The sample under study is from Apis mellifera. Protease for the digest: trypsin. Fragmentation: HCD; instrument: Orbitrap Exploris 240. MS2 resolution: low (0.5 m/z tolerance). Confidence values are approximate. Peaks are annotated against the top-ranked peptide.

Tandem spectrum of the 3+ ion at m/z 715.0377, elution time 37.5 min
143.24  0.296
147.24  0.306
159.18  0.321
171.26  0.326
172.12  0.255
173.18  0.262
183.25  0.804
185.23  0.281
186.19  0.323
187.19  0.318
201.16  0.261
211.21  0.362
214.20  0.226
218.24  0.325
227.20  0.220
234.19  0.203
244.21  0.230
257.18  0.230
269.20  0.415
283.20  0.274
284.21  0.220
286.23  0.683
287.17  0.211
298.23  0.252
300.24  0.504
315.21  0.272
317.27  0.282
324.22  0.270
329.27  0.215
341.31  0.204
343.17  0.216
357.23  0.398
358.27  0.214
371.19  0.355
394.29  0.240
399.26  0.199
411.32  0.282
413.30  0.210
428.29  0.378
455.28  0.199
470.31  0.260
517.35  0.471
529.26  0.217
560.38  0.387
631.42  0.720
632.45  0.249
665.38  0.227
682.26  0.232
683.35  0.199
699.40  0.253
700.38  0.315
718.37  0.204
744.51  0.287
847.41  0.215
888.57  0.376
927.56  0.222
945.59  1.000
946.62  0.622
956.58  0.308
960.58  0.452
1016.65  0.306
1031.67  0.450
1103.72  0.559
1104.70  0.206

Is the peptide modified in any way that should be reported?
Negative.

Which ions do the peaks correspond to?
147.24 (y1+) | 159.18 (y3++) | 201.16 (y2-NH3+) | 218.24 (y2+) | 283.20 (b3-NH3+) | 300.24 (b3+) | 317.27 (y3+) | 411.32 (b4-NH3+) | 428.29 (b4+) | 529.26 (b5+) | 560.38 (y5+) | 631.42 (y6+) | 632.45 (y6+ isotope) | 665.38 (y14++) | 699.40 (b7-H2O+) | 700.38 (b15++ or b7-NH3+) | 744.51 (y7+) | 888.57 (y9+) | 927.56 (b9+) | 945.59 (y10+) | 946.62 (y10+ isotope) | 1016.65 (y11+) | 1103.72 (y12+) | 1104.70 (y12+ isotope)

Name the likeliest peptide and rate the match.
1. GNQQTTSPILSAGGSLANEVAK, 0.99